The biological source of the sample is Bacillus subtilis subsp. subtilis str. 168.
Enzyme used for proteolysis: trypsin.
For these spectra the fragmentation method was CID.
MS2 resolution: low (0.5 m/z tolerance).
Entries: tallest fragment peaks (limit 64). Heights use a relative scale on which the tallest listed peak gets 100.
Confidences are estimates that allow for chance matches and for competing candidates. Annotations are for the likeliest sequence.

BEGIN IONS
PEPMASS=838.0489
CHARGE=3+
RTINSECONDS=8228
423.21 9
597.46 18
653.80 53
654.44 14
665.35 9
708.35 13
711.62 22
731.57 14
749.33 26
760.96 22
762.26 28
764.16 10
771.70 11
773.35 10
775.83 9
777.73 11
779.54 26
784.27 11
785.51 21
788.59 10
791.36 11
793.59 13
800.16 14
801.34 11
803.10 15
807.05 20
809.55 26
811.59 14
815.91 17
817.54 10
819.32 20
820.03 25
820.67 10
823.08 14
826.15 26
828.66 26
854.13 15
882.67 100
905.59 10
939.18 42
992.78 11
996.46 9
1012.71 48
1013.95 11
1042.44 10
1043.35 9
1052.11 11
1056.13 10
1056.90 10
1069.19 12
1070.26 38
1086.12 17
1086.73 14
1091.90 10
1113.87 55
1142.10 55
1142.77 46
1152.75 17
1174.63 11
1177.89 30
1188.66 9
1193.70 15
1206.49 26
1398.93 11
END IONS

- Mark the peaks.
  y9 at 1193.70, y9^2 at 597.46, y10^2 at 653.80, y11^2 at 711.62, y12^2 at 760.96, y13^2 at 854.13, y14^2 at 882.67, y15^2 at 939.18, y16^2 at 1012.71, y17^2 at 1070.26, y18^2 at 1113.87, y19^2 at 1142.10, y20^2 at 1177.89, y20^3 at 785.51, b8 at 749.33, b12 at 1206.49, b15^2 at 773.35

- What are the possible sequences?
  TGAGSDFLGWVDLPEHYDKEEF [secure]